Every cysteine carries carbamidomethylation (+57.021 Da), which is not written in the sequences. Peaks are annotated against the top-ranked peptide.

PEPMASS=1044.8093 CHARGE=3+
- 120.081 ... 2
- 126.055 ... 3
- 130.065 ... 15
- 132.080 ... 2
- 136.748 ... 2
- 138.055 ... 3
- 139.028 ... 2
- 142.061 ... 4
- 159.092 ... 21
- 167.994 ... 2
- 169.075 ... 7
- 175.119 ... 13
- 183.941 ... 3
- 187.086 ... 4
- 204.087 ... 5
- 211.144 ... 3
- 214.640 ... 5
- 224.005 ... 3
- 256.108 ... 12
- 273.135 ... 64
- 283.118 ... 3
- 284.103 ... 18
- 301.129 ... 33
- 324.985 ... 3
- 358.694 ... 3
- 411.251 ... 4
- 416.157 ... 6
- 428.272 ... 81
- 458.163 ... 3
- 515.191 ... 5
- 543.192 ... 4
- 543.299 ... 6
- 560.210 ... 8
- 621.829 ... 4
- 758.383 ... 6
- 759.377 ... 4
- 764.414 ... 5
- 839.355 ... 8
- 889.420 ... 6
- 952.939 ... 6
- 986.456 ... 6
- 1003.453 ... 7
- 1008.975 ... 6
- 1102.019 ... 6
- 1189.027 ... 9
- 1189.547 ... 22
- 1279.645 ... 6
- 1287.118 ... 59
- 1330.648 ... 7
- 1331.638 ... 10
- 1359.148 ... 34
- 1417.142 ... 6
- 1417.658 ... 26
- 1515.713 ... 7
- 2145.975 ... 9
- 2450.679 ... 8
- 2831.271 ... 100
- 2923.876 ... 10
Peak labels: 175.119 = y1, 428.272 = y3, 214.640 = y3²⁺, 543.299 = y4, 759.377 = y6, 1003.453 = y8, 839.355 = y15²⁺, 1008.975 = y18²⁺, 1102.019 = y19²⁺, 1189.027 = y21²⁺, 1287.118 = y23²⁺, 1330.648 = y24²⁺, 1359.148 = y25²⁺, 301.129 = b2, 416.157 = b3, 560.210 = b5, 411.251 = y3-NH3, 283.118 = b2-H2O, 284.103 = b2-NH3, 543.192 = b5-NH3, 273.135 = a2, 159.092 = immonium W
Rank 1: NWDGSPVSSWILLAESNSADDETDDPRR
Reliability: 0.90
Calculated monoisotopic mass: 3131.4068 Da | Error: -0.2 ppm | Bonds covered: 13 of 27 | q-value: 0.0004 | Source protein: 2'-5'-oligoadenylate synthase 1 (OAS1, P00973) | Protein's organism: Homo sapiens | Measured neutral mass: 3131.406 Da | Residues the ladder does not order: N1-W2, P6-V7, A14-D20, D21-E22, T23-D24, P26-R27

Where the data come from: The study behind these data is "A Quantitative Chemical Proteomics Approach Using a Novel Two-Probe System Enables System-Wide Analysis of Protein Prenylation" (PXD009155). The study covers Homo sapiens and Mus musculus. Proteolysis: trypsin. MS/MS acquired on Q Exactive.